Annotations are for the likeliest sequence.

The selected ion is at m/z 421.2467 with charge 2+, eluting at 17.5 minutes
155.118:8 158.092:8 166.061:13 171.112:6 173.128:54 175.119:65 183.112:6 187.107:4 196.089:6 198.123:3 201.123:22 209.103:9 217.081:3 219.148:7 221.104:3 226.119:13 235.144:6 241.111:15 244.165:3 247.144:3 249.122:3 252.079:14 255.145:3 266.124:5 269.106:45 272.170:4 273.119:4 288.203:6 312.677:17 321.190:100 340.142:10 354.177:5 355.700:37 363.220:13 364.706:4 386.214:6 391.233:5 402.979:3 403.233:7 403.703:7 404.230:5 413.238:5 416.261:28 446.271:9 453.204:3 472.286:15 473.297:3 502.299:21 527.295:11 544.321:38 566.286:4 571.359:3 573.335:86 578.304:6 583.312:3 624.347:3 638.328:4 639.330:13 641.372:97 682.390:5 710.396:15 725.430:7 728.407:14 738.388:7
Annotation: y1 +R (175.119); y2 +L (288.203); y3 +Q (416.261); y4 +Q (544.321); y5 +P (641.372); y5++ (321.190); y6 +S (728.407); y6++ (364.706); b2 +LS (201.123); y1-NH3 (158.092); y4-NH3 (527.295); y5-NH3 (624.347); y5-NH3++ (312.677); y6-H2O (710.396); y6-H2O++ (355.700); b2-H2O (183.112); a2 (173.128); internal PQ-CO (198.123); internal PQ (226.119); internal PQQ (354.177)
Suggested sequence: LSPQQLR (high, 99%)
Calculated mass: 840.4818 Da
Explained intensity: 57%
Order taken from the database: none

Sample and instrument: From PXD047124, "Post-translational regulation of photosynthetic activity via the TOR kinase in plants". The sample is from Nicotiana benthamiana. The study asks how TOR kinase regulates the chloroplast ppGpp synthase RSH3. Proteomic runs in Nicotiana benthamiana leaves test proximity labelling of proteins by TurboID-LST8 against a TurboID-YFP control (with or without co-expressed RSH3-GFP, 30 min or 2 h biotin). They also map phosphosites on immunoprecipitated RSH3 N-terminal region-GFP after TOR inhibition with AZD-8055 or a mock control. Sample details: material: leaf; treatment: biotin labelling; time: 30 min; extract: streptavidin enrichment of biotinylated proteins. For digestion, trypsin was used. Instrument and fragmentation method: Q Exactive, HCD.